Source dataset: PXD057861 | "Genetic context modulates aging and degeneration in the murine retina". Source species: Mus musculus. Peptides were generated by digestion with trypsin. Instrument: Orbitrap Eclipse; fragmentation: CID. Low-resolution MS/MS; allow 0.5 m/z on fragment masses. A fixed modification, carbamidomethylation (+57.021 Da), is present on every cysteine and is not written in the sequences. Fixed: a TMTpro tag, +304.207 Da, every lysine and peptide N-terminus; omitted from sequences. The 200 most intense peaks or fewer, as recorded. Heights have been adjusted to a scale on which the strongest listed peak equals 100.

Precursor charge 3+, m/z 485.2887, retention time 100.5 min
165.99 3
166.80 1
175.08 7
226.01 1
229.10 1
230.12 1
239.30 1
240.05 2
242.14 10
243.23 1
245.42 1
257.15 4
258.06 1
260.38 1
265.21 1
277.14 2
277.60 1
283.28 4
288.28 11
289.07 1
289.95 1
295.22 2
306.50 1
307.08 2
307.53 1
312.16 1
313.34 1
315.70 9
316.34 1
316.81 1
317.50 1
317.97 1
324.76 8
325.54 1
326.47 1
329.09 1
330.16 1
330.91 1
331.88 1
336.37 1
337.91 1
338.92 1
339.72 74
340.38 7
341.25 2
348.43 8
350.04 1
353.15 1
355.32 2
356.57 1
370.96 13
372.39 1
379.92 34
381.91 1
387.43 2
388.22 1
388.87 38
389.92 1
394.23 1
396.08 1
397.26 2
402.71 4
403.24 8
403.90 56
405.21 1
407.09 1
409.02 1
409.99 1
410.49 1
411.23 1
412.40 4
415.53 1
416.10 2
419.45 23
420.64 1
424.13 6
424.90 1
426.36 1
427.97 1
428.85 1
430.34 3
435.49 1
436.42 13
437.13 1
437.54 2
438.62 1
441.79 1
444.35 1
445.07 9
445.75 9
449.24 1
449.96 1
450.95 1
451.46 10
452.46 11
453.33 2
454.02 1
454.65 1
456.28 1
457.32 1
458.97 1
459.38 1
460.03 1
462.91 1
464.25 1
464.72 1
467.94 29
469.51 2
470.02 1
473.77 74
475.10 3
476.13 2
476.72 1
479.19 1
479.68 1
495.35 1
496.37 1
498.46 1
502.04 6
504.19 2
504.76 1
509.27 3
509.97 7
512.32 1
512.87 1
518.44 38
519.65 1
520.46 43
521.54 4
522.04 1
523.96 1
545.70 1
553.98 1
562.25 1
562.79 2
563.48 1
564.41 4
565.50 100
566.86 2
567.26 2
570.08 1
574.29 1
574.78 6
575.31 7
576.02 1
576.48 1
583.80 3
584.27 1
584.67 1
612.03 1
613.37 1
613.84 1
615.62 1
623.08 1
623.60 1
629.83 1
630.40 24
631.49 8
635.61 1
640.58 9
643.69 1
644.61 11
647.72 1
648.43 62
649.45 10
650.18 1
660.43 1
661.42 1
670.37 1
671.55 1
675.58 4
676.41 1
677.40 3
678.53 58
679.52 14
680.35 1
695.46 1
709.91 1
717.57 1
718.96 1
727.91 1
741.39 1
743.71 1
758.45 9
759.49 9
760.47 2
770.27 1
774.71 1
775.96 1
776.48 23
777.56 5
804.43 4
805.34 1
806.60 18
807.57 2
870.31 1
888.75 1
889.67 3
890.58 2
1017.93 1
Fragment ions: 451.46 is y1 +K; 564.41 is y2 +L; 339.72 is y3^2+ +L; 806.60 is y4 +E; 403.90 is y4^2+; 518.44 is y6^2+ +DN; 419.45 is b1 +N; 648.43 is b3 +DN; 324.76 is b3^2+; 445.75 is b5^2+ +EL; 630.40 is b3-H2O; 420.64 is b1 isotope; 649.45 is b3 isotope; 807.57 is y4 isotope
First choice: NDNELLK
How sure: fair